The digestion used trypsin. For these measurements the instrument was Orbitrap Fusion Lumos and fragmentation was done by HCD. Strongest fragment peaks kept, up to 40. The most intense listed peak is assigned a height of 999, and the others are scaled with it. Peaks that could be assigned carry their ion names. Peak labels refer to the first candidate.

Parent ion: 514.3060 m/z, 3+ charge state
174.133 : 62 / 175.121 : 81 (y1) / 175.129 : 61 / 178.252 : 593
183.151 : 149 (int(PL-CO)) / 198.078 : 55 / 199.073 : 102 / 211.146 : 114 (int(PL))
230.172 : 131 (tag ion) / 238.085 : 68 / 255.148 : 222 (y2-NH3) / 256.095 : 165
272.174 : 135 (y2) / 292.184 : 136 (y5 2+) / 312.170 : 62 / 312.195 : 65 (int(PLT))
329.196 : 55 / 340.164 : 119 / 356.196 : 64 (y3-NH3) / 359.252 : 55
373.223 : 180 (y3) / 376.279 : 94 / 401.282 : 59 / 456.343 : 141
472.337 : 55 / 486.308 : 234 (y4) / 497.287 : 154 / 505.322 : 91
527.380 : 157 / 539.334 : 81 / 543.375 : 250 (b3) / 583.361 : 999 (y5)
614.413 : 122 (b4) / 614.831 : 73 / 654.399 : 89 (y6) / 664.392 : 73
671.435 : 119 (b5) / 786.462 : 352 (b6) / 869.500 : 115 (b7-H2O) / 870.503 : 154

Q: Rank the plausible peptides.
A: (tmt)-LVTAGDTAPLTPR [confident]